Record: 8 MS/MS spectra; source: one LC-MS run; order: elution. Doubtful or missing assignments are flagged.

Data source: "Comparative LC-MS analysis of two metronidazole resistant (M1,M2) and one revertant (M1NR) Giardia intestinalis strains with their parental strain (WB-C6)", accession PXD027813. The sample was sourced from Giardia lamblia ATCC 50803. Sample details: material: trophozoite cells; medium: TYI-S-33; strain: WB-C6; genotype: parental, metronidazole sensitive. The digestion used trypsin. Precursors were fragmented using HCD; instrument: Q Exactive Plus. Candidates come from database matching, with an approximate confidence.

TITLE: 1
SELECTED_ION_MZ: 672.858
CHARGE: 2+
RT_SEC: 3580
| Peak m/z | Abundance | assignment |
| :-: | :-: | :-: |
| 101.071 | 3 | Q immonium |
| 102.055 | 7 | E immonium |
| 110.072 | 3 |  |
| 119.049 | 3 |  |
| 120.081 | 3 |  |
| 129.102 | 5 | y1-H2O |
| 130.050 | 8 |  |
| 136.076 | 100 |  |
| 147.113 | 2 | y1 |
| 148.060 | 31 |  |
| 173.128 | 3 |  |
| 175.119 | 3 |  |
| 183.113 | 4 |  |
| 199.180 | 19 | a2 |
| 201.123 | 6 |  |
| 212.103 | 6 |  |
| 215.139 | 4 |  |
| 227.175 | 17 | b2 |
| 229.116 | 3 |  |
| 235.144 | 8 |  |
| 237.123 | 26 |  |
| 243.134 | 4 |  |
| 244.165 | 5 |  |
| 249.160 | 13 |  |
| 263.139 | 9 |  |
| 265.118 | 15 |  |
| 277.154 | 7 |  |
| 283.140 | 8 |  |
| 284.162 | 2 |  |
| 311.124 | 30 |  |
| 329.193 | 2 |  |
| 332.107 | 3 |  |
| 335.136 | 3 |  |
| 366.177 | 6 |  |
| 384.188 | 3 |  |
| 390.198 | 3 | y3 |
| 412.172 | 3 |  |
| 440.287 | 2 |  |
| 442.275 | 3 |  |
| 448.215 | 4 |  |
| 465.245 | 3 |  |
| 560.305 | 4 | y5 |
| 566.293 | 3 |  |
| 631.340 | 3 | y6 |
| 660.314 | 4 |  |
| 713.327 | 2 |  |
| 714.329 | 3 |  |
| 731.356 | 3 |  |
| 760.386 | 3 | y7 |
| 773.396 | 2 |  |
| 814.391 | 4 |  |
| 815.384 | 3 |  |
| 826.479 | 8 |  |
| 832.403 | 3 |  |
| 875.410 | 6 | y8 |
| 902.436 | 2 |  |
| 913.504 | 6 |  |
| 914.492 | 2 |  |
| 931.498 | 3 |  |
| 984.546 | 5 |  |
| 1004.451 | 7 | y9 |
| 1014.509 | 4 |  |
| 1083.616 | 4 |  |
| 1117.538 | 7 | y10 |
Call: LLIEDEAGIQDK at M+1 - 0.90

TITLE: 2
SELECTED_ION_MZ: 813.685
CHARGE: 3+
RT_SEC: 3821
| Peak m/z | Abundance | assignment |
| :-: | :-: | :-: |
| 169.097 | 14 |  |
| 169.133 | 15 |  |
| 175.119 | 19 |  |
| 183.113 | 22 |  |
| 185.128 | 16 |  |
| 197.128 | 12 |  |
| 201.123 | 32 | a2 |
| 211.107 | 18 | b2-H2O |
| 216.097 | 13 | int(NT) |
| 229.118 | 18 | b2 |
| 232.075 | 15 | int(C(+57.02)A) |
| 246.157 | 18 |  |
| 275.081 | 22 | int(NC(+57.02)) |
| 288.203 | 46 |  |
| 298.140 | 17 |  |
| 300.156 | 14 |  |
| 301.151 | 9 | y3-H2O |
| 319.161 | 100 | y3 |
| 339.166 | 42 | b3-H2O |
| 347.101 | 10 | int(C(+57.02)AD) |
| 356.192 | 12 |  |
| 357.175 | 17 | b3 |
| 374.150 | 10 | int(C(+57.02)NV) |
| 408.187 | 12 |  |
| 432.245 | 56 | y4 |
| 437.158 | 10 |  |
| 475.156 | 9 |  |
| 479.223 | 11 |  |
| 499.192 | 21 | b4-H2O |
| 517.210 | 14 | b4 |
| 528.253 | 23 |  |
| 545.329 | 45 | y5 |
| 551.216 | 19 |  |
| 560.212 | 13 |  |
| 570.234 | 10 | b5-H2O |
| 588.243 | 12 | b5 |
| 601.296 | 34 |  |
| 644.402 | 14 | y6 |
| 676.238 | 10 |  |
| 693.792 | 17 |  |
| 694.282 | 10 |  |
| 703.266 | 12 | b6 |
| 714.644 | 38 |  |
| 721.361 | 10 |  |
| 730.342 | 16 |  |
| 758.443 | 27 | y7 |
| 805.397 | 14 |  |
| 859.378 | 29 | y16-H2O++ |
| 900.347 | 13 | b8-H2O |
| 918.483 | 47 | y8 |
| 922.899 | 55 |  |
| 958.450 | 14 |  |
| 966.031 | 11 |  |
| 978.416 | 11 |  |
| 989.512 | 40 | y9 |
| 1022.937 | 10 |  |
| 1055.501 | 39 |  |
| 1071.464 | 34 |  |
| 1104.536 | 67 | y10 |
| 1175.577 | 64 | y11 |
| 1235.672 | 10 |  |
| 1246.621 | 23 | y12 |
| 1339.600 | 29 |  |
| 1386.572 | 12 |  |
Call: EVQC(+57.02)ADNTNC(+57.02)AADAC(+57.02)NVLIGDK at M+1 - 0.99

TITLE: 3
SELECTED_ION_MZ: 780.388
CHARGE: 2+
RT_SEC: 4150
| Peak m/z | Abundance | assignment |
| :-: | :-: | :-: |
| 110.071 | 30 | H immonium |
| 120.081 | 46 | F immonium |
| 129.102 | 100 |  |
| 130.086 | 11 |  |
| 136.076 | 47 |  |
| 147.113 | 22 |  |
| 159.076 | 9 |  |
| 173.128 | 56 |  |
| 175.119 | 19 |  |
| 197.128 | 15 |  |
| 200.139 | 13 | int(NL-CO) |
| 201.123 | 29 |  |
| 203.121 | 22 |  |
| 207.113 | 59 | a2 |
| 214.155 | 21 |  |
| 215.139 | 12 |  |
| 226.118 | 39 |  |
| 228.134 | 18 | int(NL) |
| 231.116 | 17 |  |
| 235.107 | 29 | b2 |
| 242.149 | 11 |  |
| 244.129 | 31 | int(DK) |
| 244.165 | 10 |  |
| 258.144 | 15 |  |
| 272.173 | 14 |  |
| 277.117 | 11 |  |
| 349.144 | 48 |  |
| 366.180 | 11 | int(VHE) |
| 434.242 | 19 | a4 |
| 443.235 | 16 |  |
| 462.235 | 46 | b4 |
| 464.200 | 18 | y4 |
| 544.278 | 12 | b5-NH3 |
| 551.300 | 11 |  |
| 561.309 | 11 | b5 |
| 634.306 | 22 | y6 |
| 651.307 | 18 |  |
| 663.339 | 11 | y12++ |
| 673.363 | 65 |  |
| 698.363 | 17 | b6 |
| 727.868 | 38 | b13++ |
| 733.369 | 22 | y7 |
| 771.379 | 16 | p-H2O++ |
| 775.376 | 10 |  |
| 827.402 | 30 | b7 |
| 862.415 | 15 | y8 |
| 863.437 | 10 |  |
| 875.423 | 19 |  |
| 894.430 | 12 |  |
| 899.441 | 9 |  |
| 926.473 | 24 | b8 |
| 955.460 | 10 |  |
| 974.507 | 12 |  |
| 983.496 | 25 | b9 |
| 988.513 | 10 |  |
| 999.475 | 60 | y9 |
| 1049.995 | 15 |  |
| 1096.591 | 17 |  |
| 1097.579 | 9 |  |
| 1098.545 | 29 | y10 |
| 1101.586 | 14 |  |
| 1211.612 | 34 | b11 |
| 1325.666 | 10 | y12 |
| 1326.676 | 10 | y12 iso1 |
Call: SFNLVHEVGLDKDS - 0.99

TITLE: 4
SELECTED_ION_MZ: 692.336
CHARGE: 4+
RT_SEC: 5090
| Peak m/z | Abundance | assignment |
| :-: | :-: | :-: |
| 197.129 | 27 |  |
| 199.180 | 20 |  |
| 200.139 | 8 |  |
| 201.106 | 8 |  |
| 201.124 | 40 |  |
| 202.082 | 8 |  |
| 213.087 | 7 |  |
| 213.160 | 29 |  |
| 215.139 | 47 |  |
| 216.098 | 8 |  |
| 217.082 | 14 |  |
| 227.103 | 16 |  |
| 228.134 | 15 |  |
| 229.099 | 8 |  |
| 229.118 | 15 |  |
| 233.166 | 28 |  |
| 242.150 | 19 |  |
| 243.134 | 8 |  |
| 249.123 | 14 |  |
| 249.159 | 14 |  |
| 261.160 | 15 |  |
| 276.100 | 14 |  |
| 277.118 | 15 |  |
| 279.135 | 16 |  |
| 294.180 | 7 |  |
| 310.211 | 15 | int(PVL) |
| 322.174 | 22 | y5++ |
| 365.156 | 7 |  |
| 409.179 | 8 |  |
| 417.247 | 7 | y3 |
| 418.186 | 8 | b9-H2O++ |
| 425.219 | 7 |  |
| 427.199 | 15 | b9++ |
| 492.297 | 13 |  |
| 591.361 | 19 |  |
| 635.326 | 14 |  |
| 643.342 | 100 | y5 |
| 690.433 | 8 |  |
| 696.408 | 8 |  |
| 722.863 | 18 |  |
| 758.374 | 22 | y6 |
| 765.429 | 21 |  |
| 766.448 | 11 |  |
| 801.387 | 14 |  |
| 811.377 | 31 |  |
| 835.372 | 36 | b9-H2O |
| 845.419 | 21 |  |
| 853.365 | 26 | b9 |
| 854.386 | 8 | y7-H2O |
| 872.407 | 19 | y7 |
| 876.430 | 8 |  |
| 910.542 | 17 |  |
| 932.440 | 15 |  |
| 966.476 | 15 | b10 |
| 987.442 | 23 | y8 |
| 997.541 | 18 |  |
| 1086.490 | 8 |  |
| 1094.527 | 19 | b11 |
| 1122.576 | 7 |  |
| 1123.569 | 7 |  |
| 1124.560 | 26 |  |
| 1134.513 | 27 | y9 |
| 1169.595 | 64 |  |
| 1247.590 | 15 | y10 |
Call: AGHNLSEGSIQPMPVLFDNDPELER at M+1 - 0.90

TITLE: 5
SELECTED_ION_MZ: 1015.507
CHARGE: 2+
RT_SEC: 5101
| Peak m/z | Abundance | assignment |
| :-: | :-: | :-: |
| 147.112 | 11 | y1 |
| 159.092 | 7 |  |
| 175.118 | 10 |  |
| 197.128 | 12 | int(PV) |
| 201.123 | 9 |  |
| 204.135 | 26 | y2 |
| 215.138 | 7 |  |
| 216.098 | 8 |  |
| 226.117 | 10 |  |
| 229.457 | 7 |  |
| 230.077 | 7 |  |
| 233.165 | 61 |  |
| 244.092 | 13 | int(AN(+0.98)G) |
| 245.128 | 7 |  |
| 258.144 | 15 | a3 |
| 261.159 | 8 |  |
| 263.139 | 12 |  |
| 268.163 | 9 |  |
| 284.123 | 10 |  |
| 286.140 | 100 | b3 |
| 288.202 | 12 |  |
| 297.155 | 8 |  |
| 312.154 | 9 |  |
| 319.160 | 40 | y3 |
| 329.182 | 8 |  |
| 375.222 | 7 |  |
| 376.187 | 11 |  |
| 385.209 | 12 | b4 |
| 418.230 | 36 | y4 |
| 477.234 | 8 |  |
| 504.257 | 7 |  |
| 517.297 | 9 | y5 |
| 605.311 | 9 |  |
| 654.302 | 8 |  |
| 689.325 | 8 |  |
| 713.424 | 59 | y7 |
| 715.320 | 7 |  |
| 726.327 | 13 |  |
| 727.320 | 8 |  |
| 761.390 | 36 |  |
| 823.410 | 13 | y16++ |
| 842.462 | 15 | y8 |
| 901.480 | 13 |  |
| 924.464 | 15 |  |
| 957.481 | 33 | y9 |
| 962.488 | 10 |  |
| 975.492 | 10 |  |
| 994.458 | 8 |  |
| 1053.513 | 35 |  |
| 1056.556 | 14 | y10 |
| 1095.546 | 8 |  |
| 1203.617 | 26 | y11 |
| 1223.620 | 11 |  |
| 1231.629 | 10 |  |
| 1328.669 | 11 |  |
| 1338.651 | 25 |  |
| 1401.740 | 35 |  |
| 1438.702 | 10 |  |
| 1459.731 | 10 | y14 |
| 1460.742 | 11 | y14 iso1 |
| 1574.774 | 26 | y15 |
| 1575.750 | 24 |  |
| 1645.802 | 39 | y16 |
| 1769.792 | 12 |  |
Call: DGLVAN(+0.98)GAQFVDEPVVVDGK - 0.99

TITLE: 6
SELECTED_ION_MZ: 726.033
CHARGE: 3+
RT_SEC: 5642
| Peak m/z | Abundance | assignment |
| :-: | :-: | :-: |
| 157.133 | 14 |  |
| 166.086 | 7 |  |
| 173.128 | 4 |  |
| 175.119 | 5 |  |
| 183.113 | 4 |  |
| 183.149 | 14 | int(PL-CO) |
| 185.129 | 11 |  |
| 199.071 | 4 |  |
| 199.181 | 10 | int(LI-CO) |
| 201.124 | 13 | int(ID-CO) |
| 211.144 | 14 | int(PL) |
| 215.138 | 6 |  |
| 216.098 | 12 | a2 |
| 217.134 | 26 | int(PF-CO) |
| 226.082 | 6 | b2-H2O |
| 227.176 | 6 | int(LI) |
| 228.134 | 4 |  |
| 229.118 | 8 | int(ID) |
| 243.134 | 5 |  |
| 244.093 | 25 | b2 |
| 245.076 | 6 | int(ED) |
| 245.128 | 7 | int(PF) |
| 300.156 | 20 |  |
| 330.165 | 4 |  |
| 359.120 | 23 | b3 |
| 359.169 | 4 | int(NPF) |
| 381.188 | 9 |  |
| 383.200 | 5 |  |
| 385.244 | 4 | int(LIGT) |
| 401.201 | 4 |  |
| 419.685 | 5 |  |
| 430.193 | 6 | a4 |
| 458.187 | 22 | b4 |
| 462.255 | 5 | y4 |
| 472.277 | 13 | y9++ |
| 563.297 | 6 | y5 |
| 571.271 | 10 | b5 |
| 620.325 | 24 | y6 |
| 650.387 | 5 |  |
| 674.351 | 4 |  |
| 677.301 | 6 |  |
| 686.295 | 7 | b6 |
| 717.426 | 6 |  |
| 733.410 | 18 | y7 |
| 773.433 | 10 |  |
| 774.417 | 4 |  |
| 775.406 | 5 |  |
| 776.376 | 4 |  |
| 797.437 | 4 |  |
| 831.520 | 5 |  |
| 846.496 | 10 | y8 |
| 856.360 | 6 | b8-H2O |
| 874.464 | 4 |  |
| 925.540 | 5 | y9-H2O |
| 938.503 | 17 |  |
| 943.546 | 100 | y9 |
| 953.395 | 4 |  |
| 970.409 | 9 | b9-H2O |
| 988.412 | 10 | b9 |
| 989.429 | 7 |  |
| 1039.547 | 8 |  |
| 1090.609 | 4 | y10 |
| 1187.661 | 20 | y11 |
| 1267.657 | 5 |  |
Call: NEDVIDSTNPFPLIGTSVEK at M+1 - 0.99

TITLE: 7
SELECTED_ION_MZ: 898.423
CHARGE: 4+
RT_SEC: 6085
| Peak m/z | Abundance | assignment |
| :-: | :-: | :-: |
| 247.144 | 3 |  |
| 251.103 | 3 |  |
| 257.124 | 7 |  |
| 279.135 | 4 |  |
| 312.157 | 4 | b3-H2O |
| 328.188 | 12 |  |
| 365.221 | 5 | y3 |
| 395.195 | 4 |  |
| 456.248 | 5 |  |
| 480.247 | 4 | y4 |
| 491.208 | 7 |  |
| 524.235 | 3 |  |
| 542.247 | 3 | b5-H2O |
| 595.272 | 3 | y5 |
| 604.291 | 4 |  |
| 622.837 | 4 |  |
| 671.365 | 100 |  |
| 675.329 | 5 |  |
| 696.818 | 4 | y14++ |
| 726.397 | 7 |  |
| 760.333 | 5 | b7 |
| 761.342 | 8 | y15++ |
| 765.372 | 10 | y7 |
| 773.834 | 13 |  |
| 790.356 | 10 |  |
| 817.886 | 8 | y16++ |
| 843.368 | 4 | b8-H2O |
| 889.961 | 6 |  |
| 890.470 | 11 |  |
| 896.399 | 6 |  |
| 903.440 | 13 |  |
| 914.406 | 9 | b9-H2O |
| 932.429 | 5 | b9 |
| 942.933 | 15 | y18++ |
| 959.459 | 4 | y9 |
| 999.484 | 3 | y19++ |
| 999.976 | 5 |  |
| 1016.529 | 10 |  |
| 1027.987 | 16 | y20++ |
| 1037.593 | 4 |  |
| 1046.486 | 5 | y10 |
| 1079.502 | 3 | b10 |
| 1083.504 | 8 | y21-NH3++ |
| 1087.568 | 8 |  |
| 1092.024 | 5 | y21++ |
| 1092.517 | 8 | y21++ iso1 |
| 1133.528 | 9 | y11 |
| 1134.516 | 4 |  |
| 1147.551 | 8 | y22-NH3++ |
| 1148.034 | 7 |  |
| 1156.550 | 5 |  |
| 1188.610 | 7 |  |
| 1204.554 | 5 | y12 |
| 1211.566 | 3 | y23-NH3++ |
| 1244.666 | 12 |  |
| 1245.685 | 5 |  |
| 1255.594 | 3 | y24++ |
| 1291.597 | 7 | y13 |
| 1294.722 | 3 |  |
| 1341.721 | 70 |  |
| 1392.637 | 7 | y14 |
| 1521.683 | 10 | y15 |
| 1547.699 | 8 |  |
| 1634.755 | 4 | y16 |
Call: EVTTEEATAFAQQQGLSYIETSASSGHGIDDAFK at M+2 - 0.99

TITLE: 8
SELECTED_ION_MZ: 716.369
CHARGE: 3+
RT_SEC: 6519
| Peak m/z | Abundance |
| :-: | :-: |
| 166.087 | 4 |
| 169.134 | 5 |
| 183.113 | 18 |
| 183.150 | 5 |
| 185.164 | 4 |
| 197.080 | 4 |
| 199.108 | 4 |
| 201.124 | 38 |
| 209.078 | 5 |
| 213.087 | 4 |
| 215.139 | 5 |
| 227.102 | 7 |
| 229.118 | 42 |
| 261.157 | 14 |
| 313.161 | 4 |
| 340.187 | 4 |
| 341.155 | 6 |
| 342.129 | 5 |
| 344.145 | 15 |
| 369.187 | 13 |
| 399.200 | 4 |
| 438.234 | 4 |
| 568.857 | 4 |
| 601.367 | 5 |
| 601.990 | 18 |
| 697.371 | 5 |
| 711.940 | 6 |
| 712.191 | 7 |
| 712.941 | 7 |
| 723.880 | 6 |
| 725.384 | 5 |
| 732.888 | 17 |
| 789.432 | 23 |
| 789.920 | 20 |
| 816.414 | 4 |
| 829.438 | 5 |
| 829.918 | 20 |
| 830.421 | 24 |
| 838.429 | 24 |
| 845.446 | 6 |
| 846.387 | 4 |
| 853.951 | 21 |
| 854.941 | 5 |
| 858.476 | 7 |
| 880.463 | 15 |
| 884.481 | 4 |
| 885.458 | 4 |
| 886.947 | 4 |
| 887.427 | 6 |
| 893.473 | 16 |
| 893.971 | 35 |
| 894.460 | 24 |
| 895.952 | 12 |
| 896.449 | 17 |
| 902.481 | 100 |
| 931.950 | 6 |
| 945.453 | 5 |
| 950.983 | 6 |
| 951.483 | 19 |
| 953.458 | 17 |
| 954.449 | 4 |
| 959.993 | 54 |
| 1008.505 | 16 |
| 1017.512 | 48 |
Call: no reliable match